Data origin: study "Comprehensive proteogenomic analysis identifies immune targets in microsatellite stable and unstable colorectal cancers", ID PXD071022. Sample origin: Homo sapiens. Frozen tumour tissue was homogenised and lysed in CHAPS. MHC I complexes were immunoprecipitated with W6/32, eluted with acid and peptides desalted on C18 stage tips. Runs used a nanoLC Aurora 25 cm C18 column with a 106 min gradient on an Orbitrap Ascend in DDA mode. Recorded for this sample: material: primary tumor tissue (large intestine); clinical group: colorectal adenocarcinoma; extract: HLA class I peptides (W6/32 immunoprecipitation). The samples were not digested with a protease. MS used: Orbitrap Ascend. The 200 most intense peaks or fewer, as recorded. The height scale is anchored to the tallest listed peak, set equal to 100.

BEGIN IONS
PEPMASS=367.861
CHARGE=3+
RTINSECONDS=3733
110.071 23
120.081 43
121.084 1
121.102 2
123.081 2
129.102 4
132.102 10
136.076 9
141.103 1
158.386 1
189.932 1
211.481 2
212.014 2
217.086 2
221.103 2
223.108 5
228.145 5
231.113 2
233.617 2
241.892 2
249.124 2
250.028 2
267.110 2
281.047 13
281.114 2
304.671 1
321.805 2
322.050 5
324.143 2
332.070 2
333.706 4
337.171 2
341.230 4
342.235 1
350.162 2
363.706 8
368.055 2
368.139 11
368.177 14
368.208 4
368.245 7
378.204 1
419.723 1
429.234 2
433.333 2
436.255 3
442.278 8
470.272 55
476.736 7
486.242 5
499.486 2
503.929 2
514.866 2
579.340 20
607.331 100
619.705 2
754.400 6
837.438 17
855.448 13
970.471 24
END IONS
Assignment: RALEHFTDL
P(correct): 99%
Modifications: none
Molecular formula: C49H76N14O15
Theoretical neutral mass: 1100.5615 Da
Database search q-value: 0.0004
Taxon: Homo sapiens
Neutral mass: 1100.561 Da
Order not shown by the fragments: R1-A2
Fragment ions:
| m/z | ion |
|---|---|
| 110.071 | imm. H |
| 120.081 | imm. F |
| 121.084 | imm. F 13C |
| 132.102 | y1 |
| 228.145 | b2 |
| 231.113 | int(FT-H2O) |
| 249.124 | int(FT) |
| 267.110 | int(EH) |
| 341.230 | b3 |
| 342.235 | b3 13C |
| 442.278 | a4 |
| 470.272 | b4 |
| 476.736 | b8-H2O++ |
| 579.340 | a5 |
| 607.331 | b5 |
| 754.400 | b6 |
| 837.438 | b7-H2O |
| 855.448 | b7 |
| 970.471 | b8 |